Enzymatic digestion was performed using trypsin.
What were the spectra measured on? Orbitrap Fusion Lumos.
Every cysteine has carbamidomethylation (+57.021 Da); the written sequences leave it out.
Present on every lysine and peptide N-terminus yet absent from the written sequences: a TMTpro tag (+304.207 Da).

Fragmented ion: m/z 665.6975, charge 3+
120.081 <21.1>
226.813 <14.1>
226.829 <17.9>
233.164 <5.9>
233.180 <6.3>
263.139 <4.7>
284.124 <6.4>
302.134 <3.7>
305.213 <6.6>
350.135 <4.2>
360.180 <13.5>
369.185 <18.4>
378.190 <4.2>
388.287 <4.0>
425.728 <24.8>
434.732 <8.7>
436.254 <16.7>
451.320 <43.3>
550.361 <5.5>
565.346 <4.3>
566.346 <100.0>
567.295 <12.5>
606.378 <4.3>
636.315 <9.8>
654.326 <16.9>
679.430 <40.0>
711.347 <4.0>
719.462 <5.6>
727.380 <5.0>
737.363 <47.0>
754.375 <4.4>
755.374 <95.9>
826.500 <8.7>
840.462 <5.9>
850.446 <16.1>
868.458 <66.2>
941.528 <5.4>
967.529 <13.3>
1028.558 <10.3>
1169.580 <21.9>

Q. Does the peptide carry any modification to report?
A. Nope.

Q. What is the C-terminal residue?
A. That is lysine (K).

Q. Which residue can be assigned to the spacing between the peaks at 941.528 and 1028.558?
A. Gap: 87.030 | Match: serine (S) | Residue mass: 87.032

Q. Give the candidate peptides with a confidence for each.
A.
  MMSTIVSDFIDK [secure]

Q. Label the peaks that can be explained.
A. y1 = 451.32, y2 = 566.35, y3 = 679.43, y4 = 826.50, y5 = 941.53, y6 = 1028.56, b1 = 436.25, b2 = 567.30, b3 = 654.33, b4 = 755.37, b5 = 868.46, b6 = 967.53, b8 = 1169.58, b3-H2O = 636.32, b4-H2O = 737.36, b5-H2O = 850.45, a4 = 727.38, a5 = 840.46, internal VSD-H2O = 284.12, internal VSD = 302.13, internal SDF = 350.14, imm. F = 120.08, cleaved tag = 305.21